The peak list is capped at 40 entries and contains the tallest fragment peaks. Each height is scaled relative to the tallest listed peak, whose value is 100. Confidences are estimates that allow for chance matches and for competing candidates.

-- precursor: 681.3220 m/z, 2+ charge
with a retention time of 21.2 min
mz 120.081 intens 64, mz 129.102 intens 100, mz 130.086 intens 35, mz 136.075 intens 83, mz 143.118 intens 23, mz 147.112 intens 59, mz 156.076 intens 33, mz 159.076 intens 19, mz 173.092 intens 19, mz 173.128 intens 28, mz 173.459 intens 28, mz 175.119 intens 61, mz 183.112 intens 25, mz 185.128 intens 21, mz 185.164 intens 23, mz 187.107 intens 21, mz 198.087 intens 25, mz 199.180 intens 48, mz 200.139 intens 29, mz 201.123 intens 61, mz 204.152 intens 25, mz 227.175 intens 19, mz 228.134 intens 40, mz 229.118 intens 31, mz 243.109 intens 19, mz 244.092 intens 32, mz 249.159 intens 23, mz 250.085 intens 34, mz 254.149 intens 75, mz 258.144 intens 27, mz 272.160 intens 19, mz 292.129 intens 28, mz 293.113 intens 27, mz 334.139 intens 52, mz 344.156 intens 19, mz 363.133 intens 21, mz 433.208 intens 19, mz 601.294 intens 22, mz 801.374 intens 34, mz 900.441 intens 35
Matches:
1) ASGM[+15.9949]VVEASGLTSH, high, 99%
Formula: C55H92N16O22S | Error: +0.1 ppm | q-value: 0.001 | Measured neutral mass: 1360.629 Da | Cleavage: one end was not made by the enzyme | Order not shown by the fragments: A1-S2, G3-M4, E7-A8, S9-L11
Assignments:
y1 156.076
y2 243.109
y3 344.156
y6 601.294
y8 801.374
y9 900.441
b2 159.076
b4 363.133
b3-H2O 198.087

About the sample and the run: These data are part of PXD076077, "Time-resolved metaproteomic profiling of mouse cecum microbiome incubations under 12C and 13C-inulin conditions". The proteins underwent trypsin digestion. Tandem mass spectra were obtained on Orbitrap Fusion by means of HCD fragmentation.